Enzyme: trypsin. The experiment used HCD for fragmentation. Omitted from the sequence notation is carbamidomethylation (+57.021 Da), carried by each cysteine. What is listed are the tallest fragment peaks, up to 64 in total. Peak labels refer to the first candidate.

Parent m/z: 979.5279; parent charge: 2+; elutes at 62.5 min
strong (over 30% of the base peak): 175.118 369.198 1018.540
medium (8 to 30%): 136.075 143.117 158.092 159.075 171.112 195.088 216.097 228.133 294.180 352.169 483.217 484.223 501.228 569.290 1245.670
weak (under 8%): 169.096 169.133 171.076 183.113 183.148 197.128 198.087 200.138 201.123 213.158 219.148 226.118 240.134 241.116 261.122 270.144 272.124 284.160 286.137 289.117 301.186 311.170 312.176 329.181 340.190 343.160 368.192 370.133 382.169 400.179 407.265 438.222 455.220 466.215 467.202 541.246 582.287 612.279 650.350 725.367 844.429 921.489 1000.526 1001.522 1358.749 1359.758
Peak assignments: y1 175.118, y2 312.176, y3 369.198, y4 484.223, y5 541.246, y6 612.279, y7 725.367, y9 921.489, y10 1018.540, y13 1245.670, y14 1358.749, b2 159.075, b3 216.097, b4 329.181, b6 501.228, y1-NH3 158.092, y3-NH3 352.169, y4-H2O 466.215, y4-NH3 467.202, y10-NH3 1001.522, b3-H2O 198.087, b4-H2O 311.170, b5-H2O 368.192, b6-H2O 483.217, b7-H2O 582.287, a4 301.186, internal GL-CO 143.117, internal PV-CO 169.133, internal GL 171.112, internal GH 195.088, internal PV 197.128, internal VL 213.158, internal GGL 228.133, internal GDV 272.124, internal LGD 286.137, internal PPV 294.180, internal GLGD 343.160, internal LPPV 407.265, y14 isotope 1359.758
Sequence: TGGLGDVLGGLPPVLAGN[+0.9840]GHR
Certainty: 0.99
Other candidates: none
Theoretical neutral mass: 1957.0381 Da
Precursor error: +1.6 ppm
Backbone bonds with an ion: 15 of 20
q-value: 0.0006